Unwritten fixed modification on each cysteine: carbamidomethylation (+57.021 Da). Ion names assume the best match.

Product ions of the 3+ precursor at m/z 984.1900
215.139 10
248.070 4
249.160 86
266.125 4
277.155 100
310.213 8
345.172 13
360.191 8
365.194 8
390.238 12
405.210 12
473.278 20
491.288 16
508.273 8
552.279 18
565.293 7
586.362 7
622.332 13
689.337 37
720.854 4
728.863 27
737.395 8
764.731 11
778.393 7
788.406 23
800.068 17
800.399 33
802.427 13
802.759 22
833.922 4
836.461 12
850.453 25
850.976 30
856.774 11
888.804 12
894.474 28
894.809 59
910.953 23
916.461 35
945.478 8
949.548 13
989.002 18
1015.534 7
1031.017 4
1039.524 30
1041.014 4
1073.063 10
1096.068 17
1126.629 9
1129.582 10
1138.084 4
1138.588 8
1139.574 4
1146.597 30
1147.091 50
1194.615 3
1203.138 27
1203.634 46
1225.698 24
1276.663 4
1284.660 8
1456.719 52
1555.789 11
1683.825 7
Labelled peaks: 405.210 = y3, 552.279 = y4, 689.337 = y5, 345.172 = y5^2+, 788.406 = y6, 916.461 = y7, 1015.534 = y8, 508.273 = y8^2+, 1129.582 = y9, 565.293 = y9^2+, 1456.719 = y12, 728.863 = y12^2+, 1555.789 = y13, 778.393 = y13^2+, 910.953 = y15^2+, 989.002 = y17^2+, 1039.524 = y18^2+, 1096.068 = y19^2+, 1146.597 = y20^2+, 1203.138 = y21^2+, 1284.660 = y22^2+, 856.774 = y22^3+, 894.474 = y23^3+, 833.922 = y14-NH3^2+, 1031.017 = y18-NH3^2+, 1138.084 = y20-NH3^2+, 1194.615 = y21-NH3^2+, 365.194 = int. VHQ, 390.238 = int. IYI, 491.288 = int. IYIT, 894.809 = y23^3+ isotope, 1138.588 = y20-NH3^2+ isotope, 1147.091 = y20^2+ isotope, 1203.634 = y21^2+ isotope
First choice: [+42.0106]-VKIYITLTGVHQVPTENVQVHFTER (highly likely, 85%)
Modified residues: acetylation on the N-terminus | Chemical formula: C134H212N36O39 | Calculated monoisotopic mass: 2949.5712 Da | Precursor error: -7.8 ppm | Bonds covered: 17 of 24 | Source protein: Calcyclin-binding protein (CACYBP, Q9HB71)

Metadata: The sample was prepared from Homo sapiens. Recorded for this sample: strain: K562; material: cultured cells; fraction: SCX fraction 4; method: Q Exactive, label-free. Fragmentation mode: HCD.